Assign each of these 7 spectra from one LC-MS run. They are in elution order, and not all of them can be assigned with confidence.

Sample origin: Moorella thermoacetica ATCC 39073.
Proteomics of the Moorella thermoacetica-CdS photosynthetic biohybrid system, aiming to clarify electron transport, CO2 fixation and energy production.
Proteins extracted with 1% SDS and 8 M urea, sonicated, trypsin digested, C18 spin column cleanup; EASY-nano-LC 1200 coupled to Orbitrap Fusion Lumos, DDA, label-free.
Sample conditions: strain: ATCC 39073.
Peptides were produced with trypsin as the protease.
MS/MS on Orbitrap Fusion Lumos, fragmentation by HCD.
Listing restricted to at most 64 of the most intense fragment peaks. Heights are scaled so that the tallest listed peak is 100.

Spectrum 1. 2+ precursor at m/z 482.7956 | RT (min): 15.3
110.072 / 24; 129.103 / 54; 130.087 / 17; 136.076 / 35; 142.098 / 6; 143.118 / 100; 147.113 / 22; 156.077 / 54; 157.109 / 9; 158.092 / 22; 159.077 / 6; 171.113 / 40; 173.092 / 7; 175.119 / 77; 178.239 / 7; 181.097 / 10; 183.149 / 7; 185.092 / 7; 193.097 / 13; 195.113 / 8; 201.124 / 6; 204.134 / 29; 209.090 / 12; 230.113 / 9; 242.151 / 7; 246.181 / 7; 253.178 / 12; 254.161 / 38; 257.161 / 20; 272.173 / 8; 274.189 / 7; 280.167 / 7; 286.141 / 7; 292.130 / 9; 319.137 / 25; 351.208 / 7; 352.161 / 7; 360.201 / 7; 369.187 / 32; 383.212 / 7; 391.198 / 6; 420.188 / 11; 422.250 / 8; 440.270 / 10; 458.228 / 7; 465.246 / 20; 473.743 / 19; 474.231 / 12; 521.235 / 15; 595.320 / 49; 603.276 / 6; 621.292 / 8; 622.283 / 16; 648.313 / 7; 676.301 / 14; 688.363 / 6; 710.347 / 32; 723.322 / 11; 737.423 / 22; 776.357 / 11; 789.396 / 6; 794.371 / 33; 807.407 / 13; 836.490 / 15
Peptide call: KVYQVTVK [leaning]
Observed mass: 963.577 Da
Matched peaks:
| m/z | ion |
|---|---|
| 129.103 | y1-H2O |
| 130.087 | y1-NH3 |
| 136.076 | imm(Y) |
| 147.113 | y1 |
| 246.181 | y2 |
| 351.208 | b6-H2O++ |
| 737.423 | y6 |
| 836.490 | y7 |

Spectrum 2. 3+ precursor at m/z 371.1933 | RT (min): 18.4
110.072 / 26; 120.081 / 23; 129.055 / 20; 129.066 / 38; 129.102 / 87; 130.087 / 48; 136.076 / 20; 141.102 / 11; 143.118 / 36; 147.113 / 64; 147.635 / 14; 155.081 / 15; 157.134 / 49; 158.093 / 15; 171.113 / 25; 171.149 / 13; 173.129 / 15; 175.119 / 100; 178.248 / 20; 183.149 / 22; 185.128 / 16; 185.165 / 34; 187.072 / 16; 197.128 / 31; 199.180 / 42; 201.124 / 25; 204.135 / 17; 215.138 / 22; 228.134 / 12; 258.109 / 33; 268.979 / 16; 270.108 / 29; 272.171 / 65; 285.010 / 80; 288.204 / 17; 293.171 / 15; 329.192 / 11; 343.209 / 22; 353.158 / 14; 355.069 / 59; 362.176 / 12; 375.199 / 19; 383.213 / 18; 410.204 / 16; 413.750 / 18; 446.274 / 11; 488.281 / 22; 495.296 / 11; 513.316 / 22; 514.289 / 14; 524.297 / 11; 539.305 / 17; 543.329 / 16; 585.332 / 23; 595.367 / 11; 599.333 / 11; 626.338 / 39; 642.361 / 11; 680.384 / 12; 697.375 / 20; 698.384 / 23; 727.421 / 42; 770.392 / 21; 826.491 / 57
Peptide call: GAGDLASGVAHR as its M+1 isotope [confident]
Mods: none
Monoisotopic mass: 1109.5578 Da
Bond coverage: 6 of 11
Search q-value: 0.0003
Observed mass: 1110.558 Da (M+1 peak)
Matched peaks:
| m/z | ion |
|---|---|
| 110.072 | imm(H) |
| 129.066 | b2 |
| 158.093 | a3 |
| 175.119 | y1 |
| 383.213 | y3 |
| 539.305 | y5 |
| 626.338 | y6 |
| 697.375 | y7 |
| 698.384 | y7 iso1 |

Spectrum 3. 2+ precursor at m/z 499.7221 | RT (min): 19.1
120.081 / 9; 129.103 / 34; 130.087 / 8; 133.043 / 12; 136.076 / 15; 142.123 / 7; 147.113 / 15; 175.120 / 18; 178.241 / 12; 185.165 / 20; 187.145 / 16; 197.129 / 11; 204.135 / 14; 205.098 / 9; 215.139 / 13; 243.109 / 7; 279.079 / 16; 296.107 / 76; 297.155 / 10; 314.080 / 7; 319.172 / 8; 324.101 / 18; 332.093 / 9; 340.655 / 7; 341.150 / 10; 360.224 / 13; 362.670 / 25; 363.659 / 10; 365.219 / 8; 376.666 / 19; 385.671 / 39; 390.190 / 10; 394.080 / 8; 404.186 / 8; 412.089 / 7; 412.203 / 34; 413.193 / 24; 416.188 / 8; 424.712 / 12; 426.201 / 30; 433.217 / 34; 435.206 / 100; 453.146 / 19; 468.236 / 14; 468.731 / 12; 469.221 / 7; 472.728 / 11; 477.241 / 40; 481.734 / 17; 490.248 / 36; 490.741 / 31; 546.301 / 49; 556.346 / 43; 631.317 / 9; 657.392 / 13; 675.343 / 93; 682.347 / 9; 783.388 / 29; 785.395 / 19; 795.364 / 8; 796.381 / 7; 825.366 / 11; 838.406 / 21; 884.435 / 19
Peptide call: C[Carbamidomethyl]YEINGSR [confident]
Mods: carbamidomethylation on C1
Monoisotopic mass: 997.4287 Da
Bond coverage: 6 of 7
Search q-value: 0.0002
Observed mass: 997.430 Da
Matched peaks:
| m/z | ion |
|---|---|
| 133.043 | a1 |
| 136.076 | imm(Y) |
| 175.120 | y1 |
| 296.107 | a2 |
| 319.172 | y3 |
| 324.101 | b2 |
| 416.188 | y4-NH3 |
| 433.217 | y4 |
| 453.146 | b3 |
| 546.301 | y5 |
| 675.343 | y6 |
| 838.406 | y7 |

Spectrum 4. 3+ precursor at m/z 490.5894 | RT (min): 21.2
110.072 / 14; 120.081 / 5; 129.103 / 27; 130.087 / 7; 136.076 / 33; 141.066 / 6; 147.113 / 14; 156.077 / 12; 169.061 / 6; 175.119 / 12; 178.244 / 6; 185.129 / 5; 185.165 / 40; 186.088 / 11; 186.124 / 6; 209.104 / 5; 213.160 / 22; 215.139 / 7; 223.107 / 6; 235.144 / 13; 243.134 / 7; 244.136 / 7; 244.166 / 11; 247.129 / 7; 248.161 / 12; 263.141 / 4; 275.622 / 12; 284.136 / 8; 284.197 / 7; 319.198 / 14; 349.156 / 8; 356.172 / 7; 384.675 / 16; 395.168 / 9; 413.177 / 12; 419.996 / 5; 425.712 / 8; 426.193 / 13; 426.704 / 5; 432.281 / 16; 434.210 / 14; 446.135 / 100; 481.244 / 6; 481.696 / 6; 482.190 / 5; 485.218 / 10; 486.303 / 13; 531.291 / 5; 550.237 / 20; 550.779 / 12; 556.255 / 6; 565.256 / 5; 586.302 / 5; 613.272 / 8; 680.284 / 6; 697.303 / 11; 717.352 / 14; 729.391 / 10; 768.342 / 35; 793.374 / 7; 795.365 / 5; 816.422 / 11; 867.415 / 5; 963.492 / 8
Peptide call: ANIAHGC[Carbamidomethyl]NSIIATK [confident]
Mods: carbamidomethylation on C7
Monoisotopic mass: 1468.7456 Da
Bond coverage: 8 of 13
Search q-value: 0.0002
Observed mass: 1468.746 Da
Matched peaks:
| m/z | ion |
|---|---|
| 110.072 | imm(H) |
| 129.103 | y1-H2O |
| 130.087 | y1-NH3 |
| 147.113 | y1 |
| 169.061 | b2-NH3 |
| 186.088 | b2 |
| 248.161 | y2 |
| 319.198 | y3 |
| 432.281 | y4 |
| 550.779 | y10++ |
| 586.302 | y11++ |
| 963.492 | y9 |

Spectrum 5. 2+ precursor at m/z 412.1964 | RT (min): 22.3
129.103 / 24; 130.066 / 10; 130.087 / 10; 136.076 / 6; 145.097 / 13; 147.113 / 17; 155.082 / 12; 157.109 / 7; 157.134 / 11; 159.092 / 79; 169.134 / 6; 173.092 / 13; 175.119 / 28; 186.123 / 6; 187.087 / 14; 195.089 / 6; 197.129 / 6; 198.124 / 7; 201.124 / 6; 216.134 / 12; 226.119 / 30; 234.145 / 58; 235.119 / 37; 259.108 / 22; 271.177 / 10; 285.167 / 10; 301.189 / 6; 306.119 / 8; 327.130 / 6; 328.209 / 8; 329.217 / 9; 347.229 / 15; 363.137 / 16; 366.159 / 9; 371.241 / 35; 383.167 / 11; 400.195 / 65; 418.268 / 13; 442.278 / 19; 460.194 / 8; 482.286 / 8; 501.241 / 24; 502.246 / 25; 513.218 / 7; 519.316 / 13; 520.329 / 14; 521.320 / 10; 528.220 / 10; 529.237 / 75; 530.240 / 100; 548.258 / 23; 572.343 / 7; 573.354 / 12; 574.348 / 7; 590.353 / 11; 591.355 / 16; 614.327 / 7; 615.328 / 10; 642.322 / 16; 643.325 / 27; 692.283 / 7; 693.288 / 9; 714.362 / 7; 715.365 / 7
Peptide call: QGHGPAWA [tentative]
Observed mass: 822.378 Da
Matched peaks:
| m/z | ion |
|---|---|
| 159.092 | imm(W) |
| 226.119 | internal-GPA |
| 306.119 | b3-NH3 |
| 363.137 | b4-NH3 |
| 460.194 | b5-NH3 |
| 501.241 | y5 |
| 530.240 | b6-H2O |
| 548.258 | b6 |

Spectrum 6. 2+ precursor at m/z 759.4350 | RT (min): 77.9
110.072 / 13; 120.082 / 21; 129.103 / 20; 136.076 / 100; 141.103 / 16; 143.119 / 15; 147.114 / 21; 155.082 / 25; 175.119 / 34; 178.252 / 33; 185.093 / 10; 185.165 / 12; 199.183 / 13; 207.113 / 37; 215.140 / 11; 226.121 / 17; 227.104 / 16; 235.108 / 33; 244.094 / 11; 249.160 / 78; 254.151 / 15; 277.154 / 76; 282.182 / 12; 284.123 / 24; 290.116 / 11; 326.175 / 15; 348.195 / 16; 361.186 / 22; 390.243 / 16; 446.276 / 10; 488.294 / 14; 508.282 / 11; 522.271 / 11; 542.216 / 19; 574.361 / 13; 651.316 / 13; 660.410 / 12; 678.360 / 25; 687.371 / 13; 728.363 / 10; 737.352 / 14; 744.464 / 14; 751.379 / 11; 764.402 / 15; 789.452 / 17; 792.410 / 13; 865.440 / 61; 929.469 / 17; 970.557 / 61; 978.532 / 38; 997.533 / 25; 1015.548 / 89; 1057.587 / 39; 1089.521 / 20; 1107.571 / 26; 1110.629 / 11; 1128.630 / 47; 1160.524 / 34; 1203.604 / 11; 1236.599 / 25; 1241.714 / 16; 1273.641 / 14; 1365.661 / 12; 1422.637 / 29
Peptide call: IYLASPEVAAATALK [confident]
Mods: none
Monoisotopic mass: 1516.8501 Da
Bond coverage: 8 of 14
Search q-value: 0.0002
Observed mass: 1516.855 Da
Matched peaks:
| m/z | ion |
|---|---|
| 129.103 | y1-H2O |
| 136.076 | imm(Y) |
| 147.114 | y1 |
| 249.160 | a2 |
| 277.154 | b2 |
| 348.195 | internal-YLA |
| 390.243 | b3 |
| 574.361 | y6 |
| 744.464 | y8 |
| 970.557 | y10 |
| 997.533 | b10-H2O |
| 1015.548 | b10 |
| 1057.587 | y11 |
| 1110.629 | y12-H2O |
| 1128.630 | y12 |
| 1241.714 | y13 |

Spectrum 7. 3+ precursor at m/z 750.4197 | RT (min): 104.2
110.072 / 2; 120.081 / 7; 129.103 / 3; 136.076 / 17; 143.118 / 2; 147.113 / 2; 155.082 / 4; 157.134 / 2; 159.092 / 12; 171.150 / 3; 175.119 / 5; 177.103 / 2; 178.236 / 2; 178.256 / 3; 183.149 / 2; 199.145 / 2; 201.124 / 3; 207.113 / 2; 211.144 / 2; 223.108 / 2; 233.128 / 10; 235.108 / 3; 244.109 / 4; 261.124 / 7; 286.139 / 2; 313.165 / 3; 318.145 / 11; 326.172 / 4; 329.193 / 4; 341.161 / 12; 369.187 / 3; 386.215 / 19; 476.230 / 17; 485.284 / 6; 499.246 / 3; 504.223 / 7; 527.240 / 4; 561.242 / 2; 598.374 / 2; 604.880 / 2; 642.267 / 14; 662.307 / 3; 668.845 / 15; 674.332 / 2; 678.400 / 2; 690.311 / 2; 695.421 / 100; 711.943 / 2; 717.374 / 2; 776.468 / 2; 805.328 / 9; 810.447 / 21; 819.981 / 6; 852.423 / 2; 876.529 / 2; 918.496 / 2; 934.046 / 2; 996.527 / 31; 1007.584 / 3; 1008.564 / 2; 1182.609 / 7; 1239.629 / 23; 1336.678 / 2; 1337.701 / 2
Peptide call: YAFDLSETLGLPVIVRPTTR as its M+1 isotope [fairly confident]
Mods: none
Monoisotopic mass: 2247.2263 Da
Bond coverage: 8 of 19
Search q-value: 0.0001
Observed mass: 2248.237 Da (M+1 peak)
Matched peaks:
| m/z | ion |
|---|---|
| 120.081 | imm(F) |
| 136.076 | imm(Y) |
| 175.119 | y1 |
| 207.113 | a2 |
| 235.108 | b2 |
| 604.880 | y11++ |
| 711.943 | y13++ |
| 776.468 | y14++ |
| 819.981 | y15++ |
| 876.529 | y16++ |
| 934.046 | y17++ |
| 1007.584 | y18++ |